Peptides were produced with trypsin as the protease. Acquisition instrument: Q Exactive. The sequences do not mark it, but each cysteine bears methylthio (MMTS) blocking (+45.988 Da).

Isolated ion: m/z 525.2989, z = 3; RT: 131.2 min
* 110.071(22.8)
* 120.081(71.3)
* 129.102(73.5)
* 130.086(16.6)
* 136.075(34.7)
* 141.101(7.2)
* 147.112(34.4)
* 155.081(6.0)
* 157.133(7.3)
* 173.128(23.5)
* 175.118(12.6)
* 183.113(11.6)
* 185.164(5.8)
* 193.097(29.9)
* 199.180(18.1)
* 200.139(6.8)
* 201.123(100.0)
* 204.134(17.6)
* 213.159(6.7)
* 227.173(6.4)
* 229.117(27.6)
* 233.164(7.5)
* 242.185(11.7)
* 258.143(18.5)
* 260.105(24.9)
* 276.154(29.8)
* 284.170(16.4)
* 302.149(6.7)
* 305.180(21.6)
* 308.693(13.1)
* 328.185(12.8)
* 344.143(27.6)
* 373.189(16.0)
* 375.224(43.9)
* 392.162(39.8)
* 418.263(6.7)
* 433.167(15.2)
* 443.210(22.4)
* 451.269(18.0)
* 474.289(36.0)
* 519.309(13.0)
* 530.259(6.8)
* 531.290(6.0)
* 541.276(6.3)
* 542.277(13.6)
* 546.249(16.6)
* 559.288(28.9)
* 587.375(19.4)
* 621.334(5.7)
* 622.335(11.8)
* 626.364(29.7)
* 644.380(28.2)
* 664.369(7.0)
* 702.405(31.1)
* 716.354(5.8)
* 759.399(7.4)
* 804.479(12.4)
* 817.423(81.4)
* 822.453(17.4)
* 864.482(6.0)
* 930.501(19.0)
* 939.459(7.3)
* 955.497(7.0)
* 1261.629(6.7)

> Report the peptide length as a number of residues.
A total of 14 residues.

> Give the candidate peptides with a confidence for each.
IKTPGFLDDLVVEK, probability 99%

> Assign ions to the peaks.
817.423 y7 | 129.102 y1-18 | 120.081 immonium F | 375.224 y3 | 474.289 y4 | 147.112 y1 | 702.405 y6 | 276.154 y2 | 626.364 b6-18 | 559.288 y10-17^2 | 644.380 b6 | 344.143 internal LDD | 443.210 internal DDLV | 587.375 y5 | 930.501 y8 | 258.143 y2-18 | 130.086 y1-17 | 328.185 internal DLV | 242.185 b2 | 530.259 internal PGFLD | 302.149 internal PGF

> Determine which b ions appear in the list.
b2 and b6.

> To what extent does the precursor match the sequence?
Theory gives m/z 525.2994; the error is then -0.9 ppm.

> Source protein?
Nucleus-vacuole junction protein 2 (NVJ2, Q06833), residues 343 to 356.

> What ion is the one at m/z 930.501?
The ion observed at m/z 930.501 is y8. It represents the last 8 residues (LDDLVVEK), charge 1+.